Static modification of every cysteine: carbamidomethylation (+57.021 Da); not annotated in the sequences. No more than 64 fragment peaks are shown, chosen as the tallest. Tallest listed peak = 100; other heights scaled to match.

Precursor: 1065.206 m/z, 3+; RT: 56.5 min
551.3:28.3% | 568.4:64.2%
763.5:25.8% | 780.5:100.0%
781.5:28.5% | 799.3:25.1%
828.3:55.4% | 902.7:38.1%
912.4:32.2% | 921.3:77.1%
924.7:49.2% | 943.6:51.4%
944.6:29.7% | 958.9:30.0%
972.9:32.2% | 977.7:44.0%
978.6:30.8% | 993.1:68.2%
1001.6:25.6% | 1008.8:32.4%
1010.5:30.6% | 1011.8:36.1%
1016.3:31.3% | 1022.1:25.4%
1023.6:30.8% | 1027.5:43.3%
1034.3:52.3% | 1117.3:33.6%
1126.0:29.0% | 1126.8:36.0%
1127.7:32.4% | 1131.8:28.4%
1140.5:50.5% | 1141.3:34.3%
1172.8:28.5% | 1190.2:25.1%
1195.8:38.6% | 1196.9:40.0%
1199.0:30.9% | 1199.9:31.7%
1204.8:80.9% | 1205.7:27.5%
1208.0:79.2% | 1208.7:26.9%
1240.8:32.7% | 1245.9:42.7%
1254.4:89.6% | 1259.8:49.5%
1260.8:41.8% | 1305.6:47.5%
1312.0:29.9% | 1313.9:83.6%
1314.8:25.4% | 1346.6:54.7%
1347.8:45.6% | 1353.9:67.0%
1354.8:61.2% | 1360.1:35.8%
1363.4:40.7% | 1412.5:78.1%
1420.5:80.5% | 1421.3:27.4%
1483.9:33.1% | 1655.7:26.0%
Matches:
1. LGVTSNDVKNVIIWGNHSSTQYPDVNHAK, secure, 99%
Elemental formula: C140H217N41O45 | Calculated mass: 3192.5952 Da | Bond coverage: 19 of 28 | Protein match: Malate dehydrogenase, cytoplasmic (MDH1, Q5ZME2) | Residues: 171-199 | Taxon: Gallus gallus | Measured neutral mass: 3192.596 Da | Order not shown by the fragments: L1-G2, V3-T4, S5-N6, N10-V11, G15-N16, T20-Q21, P23-D24, H27-K29
Peak labels:
568.4 → y5
780.5 → y7
943.6 → y8
1172.8 → y10
1259.8 → y11
1346.6 → y12
1483.9 → y13
828.3 → y15(2+)
921.3 → y16(2+)
977.7 → y17(2+)
1034.3 → y18(2+)
1140.5 → y20(2+)
1204.8 → y21(2+)
1254.4 → y22(2+)
1312.0 → y23(2+)
1412.5 → y25(2+)
1008.8 → y27(3+)
1240.8 → b12
1353.9 → b13
924.7 → b17(2+)
1011.8 → b19(2+)
1126.0 → b21(2+)
1208.0 → b22(2+)
1313.9 → b24(2+)
1363.4 → b25(2+)
1420.5 → b26(2+)
551.3 → y5-17
763.5 → y7-17
1131.8 → y20-18(2+)
799.3 → b15(2+) or y14(2+)
781.5 → y7 iso1
944.6 → y8 iso1
1260.8 → y11 iso1
1347.8 → y12 iso1
1354.8 → b13 iso1

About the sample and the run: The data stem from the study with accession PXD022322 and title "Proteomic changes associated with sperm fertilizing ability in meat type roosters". The sample derives from Gallus gallus. Protein digestion was performed with trypsin. Mass spectrometer used: LTQ Orbitrap Velos. MS2 resolution: low (0.5 m/z tolerance).